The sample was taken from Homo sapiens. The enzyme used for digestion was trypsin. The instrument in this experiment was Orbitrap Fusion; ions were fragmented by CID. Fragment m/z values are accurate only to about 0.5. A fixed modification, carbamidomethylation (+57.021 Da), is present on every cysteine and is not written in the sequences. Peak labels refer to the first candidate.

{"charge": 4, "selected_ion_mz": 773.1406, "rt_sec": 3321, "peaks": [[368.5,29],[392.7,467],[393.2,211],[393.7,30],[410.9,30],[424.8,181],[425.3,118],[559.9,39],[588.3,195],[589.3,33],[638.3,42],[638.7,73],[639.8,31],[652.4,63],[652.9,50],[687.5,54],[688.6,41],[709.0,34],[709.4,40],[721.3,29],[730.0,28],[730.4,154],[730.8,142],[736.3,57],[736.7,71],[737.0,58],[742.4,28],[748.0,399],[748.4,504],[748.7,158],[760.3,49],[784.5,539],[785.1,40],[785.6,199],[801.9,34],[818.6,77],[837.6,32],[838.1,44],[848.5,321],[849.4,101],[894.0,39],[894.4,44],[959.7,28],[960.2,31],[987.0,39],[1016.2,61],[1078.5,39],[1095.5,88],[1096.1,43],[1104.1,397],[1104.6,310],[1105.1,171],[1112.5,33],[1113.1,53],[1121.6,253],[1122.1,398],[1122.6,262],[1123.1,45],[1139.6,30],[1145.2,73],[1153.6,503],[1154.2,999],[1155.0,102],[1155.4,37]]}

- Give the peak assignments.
  392.7 [y6++]; 424.8 [b8++]; 425.3 [y3+]; 588.3 [y4+]; 589.3 [y4+ iso1]; 638.3 [b6+]; 687.5 [y5+]; 709.0 [b13++]; 748.4 [y19+++]; 784.5 [y6+]; 837.6 [y14++]; 848.5 [b8+]; 849.4 [b8+ iso1]; 894.0 [y15++]; 987.0 [y16++]; 1104.1 [b20++]; 1121.6 [y19++]; 1153.6 [b21++]

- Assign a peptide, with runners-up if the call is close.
  GRPPTEPLPDGWIM(+15.99)TFHNSGVPVYLHR (0.99)

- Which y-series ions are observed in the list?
  y3, y4, y5, y6, y14, y15, y16 and y19.

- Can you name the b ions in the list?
  b6, b8, b13, b20 and b21.

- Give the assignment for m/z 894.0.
  The signal at m/z 894.0 is annotated y15++: the last 15 residues (IMTFHNSGVPVYLHR), charge 2+.